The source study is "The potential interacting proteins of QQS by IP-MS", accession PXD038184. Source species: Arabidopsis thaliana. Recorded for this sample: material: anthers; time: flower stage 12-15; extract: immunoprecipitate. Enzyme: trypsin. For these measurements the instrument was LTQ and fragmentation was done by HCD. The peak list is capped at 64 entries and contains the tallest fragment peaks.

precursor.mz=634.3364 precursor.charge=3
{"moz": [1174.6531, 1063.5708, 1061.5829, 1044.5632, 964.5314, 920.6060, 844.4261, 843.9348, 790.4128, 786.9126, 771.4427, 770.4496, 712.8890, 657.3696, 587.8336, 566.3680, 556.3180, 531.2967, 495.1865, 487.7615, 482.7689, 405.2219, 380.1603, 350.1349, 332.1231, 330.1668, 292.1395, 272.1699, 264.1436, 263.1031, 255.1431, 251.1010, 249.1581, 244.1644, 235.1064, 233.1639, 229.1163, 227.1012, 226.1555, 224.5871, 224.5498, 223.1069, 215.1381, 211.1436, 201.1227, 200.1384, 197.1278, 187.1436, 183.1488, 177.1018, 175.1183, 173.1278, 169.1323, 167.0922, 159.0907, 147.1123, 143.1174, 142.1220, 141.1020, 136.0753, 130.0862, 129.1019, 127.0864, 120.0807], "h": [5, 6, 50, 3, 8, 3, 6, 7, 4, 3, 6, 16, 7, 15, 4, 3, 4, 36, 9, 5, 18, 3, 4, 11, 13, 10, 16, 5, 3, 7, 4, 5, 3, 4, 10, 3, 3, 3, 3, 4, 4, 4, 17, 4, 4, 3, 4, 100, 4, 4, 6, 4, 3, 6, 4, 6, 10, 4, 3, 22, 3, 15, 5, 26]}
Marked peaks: 175.12 (y1), 272.17 (y2), 556.32 (y5), 657.37 (y6), 770.45 (y7), 964.53 (y8), 482.77 (y8++), 1061.58 (y9), 531.30 (y9++), 1174.65 (y10), 587.83 (y10++), 712.89 (y12++), 843.93 (y14++), 215.14 (b2), 330.17 (b3), 255.14 (y2-NH3), 1044.56 (y9-NH3), 197.13 (b2-H2O), 187.14 (a2), 183.15 (internal LP-CO), 201.12 (internal LD-CO), 211.14 (internal LP), 223.11 (internal SY-CO), 229.12 (internal LD), 235.11 (internal FS), 251.10 (internal SY), 263.10 (internal DF), 264.14 (internal PH(cam)-CO), 292.14 (internal PH(cam)), 332.12 (internal DFS-H2O), 350.13 (internal DFS), 405.22 (internal LPH(cam)), 120.08 (immonium F), 136.08 (immonium Y)
Putative IDs:
* TLDFSYLPH(cam)LTGNIPR (confidence 0.90)
Modifications: carbamidomethylation on H9 | Formula: C87H133N23O25 | Monoisotopic mass: 1899.9843 Da | Bond coverage: 11 of 15 | Residues whose order the peaks leave open: T1-L2, S5-Y6, G12-I14